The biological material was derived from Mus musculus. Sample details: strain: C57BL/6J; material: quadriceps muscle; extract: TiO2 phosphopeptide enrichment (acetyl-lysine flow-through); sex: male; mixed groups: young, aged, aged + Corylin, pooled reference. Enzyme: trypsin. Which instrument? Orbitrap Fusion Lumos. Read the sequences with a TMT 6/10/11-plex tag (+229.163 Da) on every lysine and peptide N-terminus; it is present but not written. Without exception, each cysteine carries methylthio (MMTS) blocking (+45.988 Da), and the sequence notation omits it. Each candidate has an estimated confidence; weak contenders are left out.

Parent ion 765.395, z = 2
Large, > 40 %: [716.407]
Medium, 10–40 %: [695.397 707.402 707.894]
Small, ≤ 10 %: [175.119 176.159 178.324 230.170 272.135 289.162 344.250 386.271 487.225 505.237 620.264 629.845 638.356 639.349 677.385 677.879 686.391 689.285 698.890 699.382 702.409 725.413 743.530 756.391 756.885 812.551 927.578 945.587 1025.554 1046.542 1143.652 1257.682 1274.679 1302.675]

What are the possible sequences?
RKS[Phospho]DSENR
Match probability: 99%

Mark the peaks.
y1: 175.119
intact tag: 230.170
y2-NH3: 272.135
y2: 289.162
b1: 386.271
y4-H2O: 487.225
y4: 505.237
y5: 620.264
y6-H3PO4: 689.285
p-H3PO4++: 716.407
b2: 743.530
p-H2O++: 756.391
p-NH3++: 756.885
b3-H3PO4: 812.551
b4-H3PO4: 927.578
b4: 1025.554
y7-H3PO4: 1046.542
b6-H3PO4: 1143.652

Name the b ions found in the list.
b1, b2 and b4.

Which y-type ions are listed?
y1, y2, y4 and y5.

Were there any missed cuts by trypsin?
The peptide has 2, after R1 and K2.

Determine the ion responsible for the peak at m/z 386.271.
The peak at m/z 386.271 comes from b1, that is, the first residue (R), charge 1+.